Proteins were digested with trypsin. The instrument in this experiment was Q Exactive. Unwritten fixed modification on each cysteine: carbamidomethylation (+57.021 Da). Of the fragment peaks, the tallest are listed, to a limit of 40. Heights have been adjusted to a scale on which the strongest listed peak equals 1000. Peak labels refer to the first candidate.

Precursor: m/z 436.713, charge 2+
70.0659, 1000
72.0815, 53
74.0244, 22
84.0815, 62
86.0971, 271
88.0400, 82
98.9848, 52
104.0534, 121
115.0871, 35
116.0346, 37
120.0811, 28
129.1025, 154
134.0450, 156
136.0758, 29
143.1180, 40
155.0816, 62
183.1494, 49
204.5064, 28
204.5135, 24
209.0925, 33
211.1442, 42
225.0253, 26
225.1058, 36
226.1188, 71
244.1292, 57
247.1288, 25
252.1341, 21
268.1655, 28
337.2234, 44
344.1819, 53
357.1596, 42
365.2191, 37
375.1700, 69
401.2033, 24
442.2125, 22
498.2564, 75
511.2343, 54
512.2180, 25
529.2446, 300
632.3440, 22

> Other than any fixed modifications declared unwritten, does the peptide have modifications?
None.

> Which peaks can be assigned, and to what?
y1+ +D	134.05
y2+ +L	247.13
y3+ +P	344.18
y4+ +G	401.20
y5+ +P	498.26
b2+ +DK	244.13
b3+ +M	375.17
b5+ +PG	529.24
y1-H2O+	116.03
b2-H2O+	226.12
b3-H2O+	357.16
b5-H2O+	511.23
b5-NH3+	512.22
a1+	88.04
int PG	155.08
int PL-CO	183.15
int PL	211.14
int PGP	252.13
int GPL	268.17
int PGPL	365.22
P immonium	70.07
K-NH3 immonium	84.08
L/I immonium	86.10
M immonium	104.05

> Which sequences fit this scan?
DKMPGPLD
Assignment confidence: 99%
Close rivals: none in contention